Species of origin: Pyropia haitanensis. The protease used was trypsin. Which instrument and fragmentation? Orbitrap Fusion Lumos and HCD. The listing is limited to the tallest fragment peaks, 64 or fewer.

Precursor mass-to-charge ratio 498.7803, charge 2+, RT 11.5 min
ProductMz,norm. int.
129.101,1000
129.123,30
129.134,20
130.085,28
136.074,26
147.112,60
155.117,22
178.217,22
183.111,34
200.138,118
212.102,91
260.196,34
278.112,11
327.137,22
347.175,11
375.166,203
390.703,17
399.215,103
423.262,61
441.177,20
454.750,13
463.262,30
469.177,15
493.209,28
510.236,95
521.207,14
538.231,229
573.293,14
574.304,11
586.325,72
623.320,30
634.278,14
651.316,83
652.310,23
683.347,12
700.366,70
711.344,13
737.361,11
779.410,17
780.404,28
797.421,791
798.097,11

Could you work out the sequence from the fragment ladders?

The 2+ precursor at m/z 498.7803 corresponds to a neutral mass of 995.546 Da.

The y ions, taken from the C-terminus, build up from water plus a proton (19.018):
y1 147.112: +128.094 = K
y2 260.196: +113.084 = L/I
y3 423.262: +163.066 = Y
y4 586.325: +163.063 = Y
y5 700.366: +114.041 = N
y6 797.421: +97.055 = P
From the last y ion up to MH+: 199.13 = tentatively A + K, order unknown

b ladder, read from the N-terminal end, beginning with a proton (1.007):
b2 200.138: +199.131 = tentatively A + K, order unknown
b? 574.304: +374.166 = a gap of unknown composition
b? 737.361: +163.057 = Y
From: last b ion; to: whole peptide (MH+ - H2O); difference: 241.18 = tentatively K + L/I, order unknown

That gives {199.131}PNYYLK; these steps do not settle the rest. Any L could be I.

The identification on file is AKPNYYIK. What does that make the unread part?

199.131: AK, 199.132 by calculation
Whole peptide: calculated 995.544 Da, measured 995.546.

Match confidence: very strong
Fragment matches: y1 at 147.112, y2 at 260.196, y3 at 423.262, y4 at 586.325, y5 at 700.366, y6 at 797.421, y6++ at 399.215, y7++ at 463.262, b2 at 200.138, b5 at 574.304, b6 at 737.361, y1-H2O at 129.101, y1-NH3 at 130.085, y5-NH3 at 683.347, y6-NH3 at 780.404, y6-NH3++ at 390.703, y7-NH3++ at 454.750, b2-NH3 at 183.111, int(PN) at 212.102, int(NY) at 278.112, int(YY) at 327.137, int(PNY) at 375.166, int(NYY) at 441.177, int(PNYY) at 538.231, int(PNYYI) at 651.316, immonium Y at 136.074